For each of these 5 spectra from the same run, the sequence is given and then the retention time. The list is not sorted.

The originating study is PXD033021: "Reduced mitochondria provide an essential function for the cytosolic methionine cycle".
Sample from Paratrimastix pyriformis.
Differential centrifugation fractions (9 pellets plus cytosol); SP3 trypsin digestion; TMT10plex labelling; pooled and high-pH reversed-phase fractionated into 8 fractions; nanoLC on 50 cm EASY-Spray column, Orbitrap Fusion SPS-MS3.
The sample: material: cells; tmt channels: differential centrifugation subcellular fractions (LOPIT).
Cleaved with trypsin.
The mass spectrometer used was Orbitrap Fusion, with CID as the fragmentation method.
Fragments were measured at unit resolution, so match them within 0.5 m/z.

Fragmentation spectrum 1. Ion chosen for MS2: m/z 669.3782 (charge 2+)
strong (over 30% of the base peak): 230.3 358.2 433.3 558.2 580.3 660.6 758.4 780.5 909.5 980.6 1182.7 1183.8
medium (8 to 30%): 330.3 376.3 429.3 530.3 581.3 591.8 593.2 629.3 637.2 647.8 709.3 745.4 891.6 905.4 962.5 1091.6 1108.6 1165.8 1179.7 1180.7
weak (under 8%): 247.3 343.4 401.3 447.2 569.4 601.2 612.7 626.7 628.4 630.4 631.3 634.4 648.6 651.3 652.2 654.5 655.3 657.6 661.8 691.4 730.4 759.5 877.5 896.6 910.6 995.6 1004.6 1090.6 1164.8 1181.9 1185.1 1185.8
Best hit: (tmt)-QAEAEFGK(tmt) (0.99)
Assigned peaks: 376.3: y1; 433.3: y2; 580.3: y3; 709.3: y4; 780.5: y5; 909.5: y6; 980.6: y7; 358.2: b1; 429.3: b2; 558.2: b3; 629.3: b4; 758.4: b5; 905.4: b6; 962.5: b7; 691.4: y4-H2O; 330.3: a1; 401.3: a2; 530.3: a3; 730.4: a5; 877.5: a6; 660.6: prec-H2O++; 581.3: y3 isotope; 630.4: b4 isotope; 759.5: b5 isotope; 910.6: y6 isotope
Elution time: 65.8 minutes

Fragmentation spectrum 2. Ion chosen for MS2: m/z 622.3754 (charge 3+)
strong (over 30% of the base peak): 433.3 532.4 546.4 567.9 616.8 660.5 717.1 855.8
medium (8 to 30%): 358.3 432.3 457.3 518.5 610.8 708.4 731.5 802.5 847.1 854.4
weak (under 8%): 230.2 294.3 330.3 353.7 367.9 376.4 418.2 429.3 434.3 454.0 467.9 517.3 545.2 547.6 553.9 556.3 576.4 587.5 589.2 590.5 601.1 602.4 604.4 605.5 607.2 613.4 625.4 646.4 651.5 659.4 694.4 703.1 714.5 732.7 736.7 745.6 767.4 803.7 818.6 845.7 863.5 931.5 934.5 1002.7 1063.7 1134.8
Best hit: (tmt)-K(tmt)FEAEANAIGK(tmt) (0.99)
Assigned peaks: 376.4: y1; 433.3: y2; 546.4: y3; 731.5: y5; 802.5: y6; 931.5: y7; 1002.7: y8; 587.5: b1; 367.9: b2++; 432.3: b3++; 467.9: b4++; 1063.7: b5; 532.4: b5++; 1134.8: b6; 567.9: b6++; 660.5: b8++; 717.1: b9++; 745.6: b10++; 358.3: y1-H2O; 457.3: y7-H2O++; 651.5: b8-H2O++; 708.4: b9-NH3++ or b9-H2O++; 434.3: y2 isotope; 803.7: y6 isotope
Elution time: 79.5 minutes

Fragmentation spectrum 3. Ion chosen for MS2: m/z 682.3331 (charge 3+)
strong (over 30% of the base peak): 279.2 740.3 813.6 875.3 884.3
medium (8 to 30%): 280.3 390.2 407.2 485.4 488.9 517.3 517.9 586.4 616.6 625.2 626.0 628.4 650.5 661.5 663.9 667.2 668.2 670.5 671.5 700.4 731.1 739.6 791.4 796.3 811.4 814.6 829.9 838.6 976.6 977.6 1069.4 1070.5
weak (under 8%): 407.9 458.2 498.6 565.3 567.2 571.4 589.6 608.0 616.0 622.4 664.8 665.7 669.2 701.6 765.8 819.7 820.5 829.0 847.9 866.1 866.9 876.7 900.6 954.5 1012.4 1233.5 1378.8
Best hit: (tmt)-GVVTGGLYGDTQTC(cam)QPY (0.99)
Assigned peaks: 279.2: y2; 407.2: y3; 567.2: y4; 668.2: y5; 796.3: y6; 1012.4: y8; 1069.4: y9; 485.4: b3; 586.4: b4; 700.4: b6; 813.6: b7; 976.6: b8; 488.9: b8++; 517.3: b9++; 625.2: b11++; 740.3: b13++; 884.3: b15++; 390.2: y3-NH3; 731.1: b13-H2O++; 875.3: b15-H2O++; 669.2: y5 isotope; 701.6: b6 isotope; 814.6: b7 isotope; 977.6: b8 isotope
Elution time: 115.2 minutes

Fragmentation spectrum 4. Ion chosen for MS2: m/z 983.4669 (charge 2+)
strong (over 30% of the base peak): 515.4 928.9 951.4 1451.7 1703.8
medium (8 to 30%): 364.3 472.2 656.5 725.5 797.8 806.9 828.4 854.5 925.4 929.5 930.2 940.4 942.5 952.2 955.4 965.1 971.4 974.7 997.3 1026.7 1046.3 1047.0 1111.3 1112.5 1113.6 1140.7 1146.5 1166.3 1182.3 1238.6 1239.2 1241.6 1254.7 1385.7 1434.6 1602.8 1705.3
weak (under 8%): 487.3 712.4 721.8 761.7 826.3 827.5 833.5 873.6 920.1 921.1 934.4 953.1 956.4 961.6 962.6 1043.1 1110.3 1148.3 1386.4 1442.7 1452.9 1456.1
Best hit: (tmt)-EGVPLEATNNMGC(cam)TPF (0.99)
Assigned peaks: 364.3: y3; 712.4: y6; 826.3: y7; 940.4: y8; 1112.5: y10; 1241.6: y11; 1451.7: y13; 515.4: b3; 725.5: b5; 854.5: b6; 925.4: b7; 1026.7: b8; 1140.7: b9; 1254.7: b10; 1385.7: b11; 1442.7: b12; 1602.8: b13; 1703.8: b14; 1434.6: y13-NH3; 487.3: a3; 974.7: prec-H2O++; 1452.9: y13 isotope
Elution time: 133.7 minutes

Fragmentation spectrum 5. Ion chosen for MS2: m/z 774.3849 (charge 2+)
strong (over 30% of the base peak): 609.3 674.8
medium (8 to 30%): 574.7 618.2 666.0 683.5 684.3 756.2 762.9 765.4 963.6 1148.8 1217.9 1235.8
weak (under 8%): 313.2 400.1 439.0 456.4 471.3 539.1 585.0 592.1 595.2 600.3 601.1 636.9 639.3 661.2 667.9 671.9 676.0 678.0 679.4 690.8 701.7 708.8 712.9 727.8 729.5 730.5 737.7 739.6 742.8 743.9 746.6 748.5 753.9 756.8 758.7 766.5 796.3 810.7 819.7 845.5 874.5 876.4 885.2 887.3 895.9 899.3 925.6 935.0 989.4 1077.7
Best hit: (tmt)-LLGTDFSNASMY (0.99)
Assigned peaks: 313.2: y2; 400.1: y3; 471.3: y4; 456.4: b2; 729.5: b5; 963.6: b7; 1077.7: b8; 1148.8: b9; 1235.8: b10; 1217.9: b10-H2O; 765.4: prec-H2O++
Elution time: 146.6 minutes